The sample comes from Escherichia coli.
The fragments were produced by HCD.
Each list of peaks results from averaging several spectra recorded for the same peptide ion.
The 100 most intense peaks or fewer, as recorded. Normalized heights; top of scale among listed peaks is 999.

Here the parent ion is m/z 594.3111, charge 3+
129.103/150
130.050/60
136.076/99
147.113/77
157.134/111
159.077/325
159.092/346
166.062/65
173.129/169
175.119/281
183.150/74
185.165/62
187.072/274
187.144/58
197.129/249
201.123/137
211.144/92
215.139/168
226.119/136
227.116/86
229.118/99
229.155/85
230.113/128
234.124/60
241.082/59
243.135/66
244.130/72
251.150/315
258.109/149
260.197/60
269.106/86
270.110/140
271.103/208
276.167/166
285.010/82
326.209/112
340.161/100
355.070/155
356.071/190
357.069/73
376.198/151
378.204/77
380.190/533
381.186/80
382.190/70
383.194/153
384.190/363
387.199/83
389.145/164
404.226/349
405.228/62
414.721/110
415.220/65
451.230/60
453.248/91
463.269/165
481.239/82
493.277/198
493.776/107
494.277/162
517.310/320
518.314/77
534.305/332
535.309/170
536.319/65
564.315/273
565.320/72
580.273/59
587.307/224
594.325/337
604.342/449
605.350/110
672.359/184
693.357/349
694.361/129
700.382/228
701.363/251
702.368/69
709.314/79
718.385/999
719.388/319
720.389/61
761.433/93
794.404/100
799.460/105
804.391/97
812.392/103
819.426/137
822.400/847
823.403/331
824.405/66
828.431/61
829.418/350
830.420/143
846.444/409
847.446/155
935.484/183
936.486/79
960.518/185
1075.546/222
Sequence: LHELAEELQNSIQTR 99%
Calculated mass: 1779.9115 Da | Matched intensity: 51%
Peak assignments: 175.119 = y1; 276.167 = y2; 404.226 = y3; 517.310 = y4; 604.342 = y5; 718.385 = y6; 846.444 = y7; 251.150 = b2; 380.190 = b3; 493.277 = b4; 564.315 = b5; 693.357 = b6; 822.400 = b7; 935.484 = b8; 387.199 = y3-NH3; 828.431 = y7-H2O; 829.418 = y7-NH3; 414.721 = y7-H2O²⁺; 804.391 = b7-H2O; 536.319 = a5; 794.404 = a7; 173.129 = SI-CO internal; 201.123 = SI internal; 215.139 = EL-CO internal; 230.113 = QT internal; 243.135 = EL internal; 451.230 = HELA internal; 405.228 = y3 M+1; 415.220 = y7-H2O²⁺ M+1; 518.314 = y4 M+1; 565.320 = b5 M+1; 605.350 = y5 M+1; 694.361 = b6 M+1; 719.388 = y6 M+1; 720.389 = y6 M+2; 823.403 = b7 M+1; 824.405 = b7 M+2; 830.420 = y7-NH3 M+1; 847.446 = y7 M+1; 936.486 = b8 M+1